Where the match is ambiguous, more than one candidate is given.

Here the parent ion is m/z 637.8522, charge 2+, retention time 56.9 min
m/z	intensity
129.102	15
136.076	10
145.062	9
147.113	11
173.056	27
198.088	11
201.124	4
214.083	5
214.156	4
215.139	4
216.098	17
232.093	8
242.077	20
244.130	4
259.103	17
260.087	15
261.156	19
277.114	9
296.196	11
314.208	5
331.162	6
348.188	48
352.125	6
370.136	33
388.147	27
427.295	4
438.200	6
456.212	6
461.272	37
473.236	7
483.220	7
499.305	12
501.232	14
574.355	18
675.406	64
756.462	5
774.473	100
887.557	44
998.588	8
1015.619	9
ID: FEPVVELLNSK (fairly high, 95%)
PTMs: none; Precursor mass error: -1.5 ppm; Intensity explained: 23%; Bond coverage: 6 of 10; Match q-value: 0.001; From protein: Indole-3-acetic acid-amido synthetase GH3.6 (KIW84_044016, A0A9D4XJX1); Residues: 613-623; Protein's organism: Pisum sativum; Observed mass: 1273.690 Da
Explained peaks: 147.113 is y1, 348.188 is y3, 461.272 is y4, 574.355 is y5, 998.588 is y9, 473.236 is b4, 129.102 is y1-H2O, 331.162 is y3-NH3, 296.196 is internal-PVV

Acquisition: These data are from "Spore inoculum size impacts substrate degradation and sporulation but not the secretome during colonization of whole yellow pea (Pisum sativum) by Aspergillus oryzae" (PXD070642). The study covers Lathyrus oleraceus and Aspergillus oryzae RIB40. Experimental condition: material: aqueous extract of colonized pea; time: 7 days; medium: whole yellow pea (solid-state fermentation). Cleavage enzyme: trypsin. Spectra were acquired on Orbitrap Exploris 480.